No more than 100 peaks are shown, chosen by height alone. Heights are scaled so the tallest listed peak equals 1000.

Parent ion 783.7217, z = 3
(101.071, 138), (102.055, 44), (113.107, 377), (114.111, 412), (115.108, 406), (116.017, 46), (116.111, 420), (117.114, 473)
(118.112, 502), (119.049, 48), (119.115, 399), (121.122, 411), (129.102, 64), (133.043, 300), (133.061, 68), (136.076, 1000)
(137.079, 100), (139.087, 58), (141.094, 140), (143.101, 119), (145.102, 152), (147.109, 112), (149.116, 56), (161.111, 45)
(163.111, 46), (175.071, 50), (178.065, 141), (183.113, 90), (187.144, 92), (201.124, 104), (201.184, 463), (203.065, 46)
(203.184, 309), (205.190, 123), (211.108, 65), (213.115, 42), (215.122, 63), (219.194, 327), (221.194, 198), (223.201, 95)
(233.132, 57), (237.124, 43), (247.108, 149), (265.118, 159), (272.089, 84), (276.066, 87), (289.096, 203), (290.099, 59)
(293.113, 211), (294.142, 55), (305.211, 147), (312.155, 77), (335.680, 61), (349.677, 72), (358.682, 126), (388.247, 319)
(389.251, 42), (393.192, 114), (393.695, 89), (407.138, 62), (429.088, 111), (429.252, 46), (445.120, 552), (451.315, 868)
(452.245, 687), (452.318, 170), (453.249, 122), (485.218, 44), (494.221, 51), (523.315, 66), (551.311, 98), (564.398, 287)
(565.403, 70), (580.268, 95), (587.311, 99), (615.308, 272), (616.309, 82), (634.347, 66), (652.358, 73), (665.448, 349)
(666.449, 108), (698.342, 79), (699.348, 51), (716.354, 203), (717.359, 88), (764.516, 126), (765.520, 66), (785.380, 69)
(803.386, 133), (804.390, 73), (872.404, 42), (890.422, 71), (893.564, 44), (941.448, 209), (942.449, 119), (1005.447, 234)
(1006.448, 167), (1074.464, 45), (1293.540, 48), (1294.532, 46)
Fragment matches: y1 +K(+304.21) 451.32, y2 +I 564.40, y3 +T 665.45, y4 +V 764.52, y5 +E 893.56, b1 +(+304.21)-M(+15.99) 452.25, b2 +Y 615.31, b3 +T 716.35, b4 +S 803.39, b5 +S 890.42, b6 +D 1005.45, b8 +C(+57.02)Q 1293.54, b2-CH4SO 551.31, b3-CH4SO 652.36, b3-H2O 698.34, b4-H2O 785.38, b5-H2O 872.40, b6-CH4SO 941.45, a2 587.31, internal-SSD-H2O 272.09, internal-SSD 290.10, Imm-Q 101.07, Imm-E 102.06, Imm-C(cam) 133.04, Imm-Y 136.08, whole tag 305.21, tag reporter 113.11, tag reporter 114.11, tag reporter 115.11, tag reporter 116.11, tag reporter 117.11, tag reporter 118.11, tag reporter 119.12, tag reporter 121.12, Imm-Y iso1 137.08, y1 iso1 452.32, b1 iso1 453.25, y2 iso1 565.40, b2 iso1 616.31, y3 iso1 666.45, b3-H2O iso1 699.35, b3 iso1 717.36, y4 iso1 765.52, b4 iso1 804.39, b6-CH4SO iso1 942.45, b6 iso1 1006.45, b8 iso1 1294.53
Peptide call: (+304.21)-M(+15.99)YTSSDC(+57.02)QYEVTIK(+304.21) - almost certain, 99%
Modifications: an iTRAQ 8-plex tag on the N-terminus, oxidation on M1, carbamidomethylation on C7 and an iTRAQ 8-plex tag on K14; Calculated monoisotopic mass: 2348.1490 Da; Error: -2.4 ppm; Order not shown by the fragments: C7-Q8

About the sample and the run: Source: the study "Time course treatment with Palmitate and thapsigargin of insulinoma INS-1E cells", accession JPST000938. Sample source (organism): Rattus rattus. Recorded for this sample: material: INS-1E insulinoma cells; strain: INS-1E. Cleaved with trypsin. Acquired on LTQ Orbitrap Velos with HCD.